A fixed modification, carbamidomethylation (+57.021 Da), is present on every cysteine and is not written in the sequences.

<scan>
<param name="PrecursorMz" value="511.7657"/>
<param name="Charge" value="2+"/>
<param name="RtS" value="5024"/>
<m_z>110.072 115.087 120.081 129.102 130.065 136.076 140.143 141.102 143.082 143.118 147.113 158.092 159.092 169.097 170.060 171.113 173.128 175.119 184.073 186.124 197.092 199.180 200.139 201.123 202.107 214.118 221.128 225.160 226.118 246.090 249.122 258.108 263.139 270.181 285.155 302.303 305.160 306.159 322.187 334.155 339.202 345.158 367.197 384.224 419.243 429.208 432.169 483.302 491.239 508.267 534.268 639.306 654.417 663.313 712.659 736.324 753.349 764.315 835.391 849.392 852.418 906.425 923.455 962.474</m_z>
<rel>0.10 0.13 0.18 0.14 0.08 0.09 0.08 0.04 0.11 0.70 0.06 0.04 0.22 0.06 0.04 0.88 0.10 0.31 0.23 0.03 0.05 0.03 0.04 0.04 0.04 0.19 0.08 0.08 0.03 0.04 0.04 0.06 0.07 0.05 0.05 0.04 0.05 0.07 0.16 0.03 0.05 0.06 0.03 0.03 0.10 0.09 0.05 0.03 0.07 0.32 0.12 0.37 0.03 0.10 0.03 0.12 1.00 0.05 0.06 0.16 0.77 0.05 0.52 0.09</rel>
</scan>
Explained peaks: 753.349 y5 | 171.113 b2 | 852.418 y6 | 143.118 a2 | 923.455 y7 | 639.306 y4 | 508.267 y3 | 175.119 y1 | 159.092 imm(W) | 214.118 int(VN) | 120.081 imm(F) | 322.187 y2 | 736.324 y5-NH3 | 306.159 int(WF-CO) | 491.239 y3-NH3 | 835.391 y6-NH3 | 345.158 int(VNM) | 270.181 b3 | 285.155 int(AVN) | 432.169 int(NMW) | 305.160 y2-NH3 | 906.425 y7-NH3 | 246.090 int(NM) | 158.092 y1-NH3 | 384.224 b4 | 186.124 int(VN-CO) | 334.155 int(WF) | 367.197 b4-NH3
Possible peptides:
- VAVNMWFR	0.99
Molecular formula: C48H71N13O10S; Bonds covered: 7 of 7; Source protein: Predicted short chain-type dehydrogenase (A0A0F7SG31); Stretches of unproven order: none

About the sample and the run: The biological source of the sample is Phaffia rhodozyma. Sample details: strain: CBS 6938; genotype: wild type; material: cells; time: 12 h culture; extract: K-ε-GG ubiquitin remnant peptide enrichment. Protease for the digest: trypsin. Instrument: Q Exactive HF-X; fragmentation: HCD.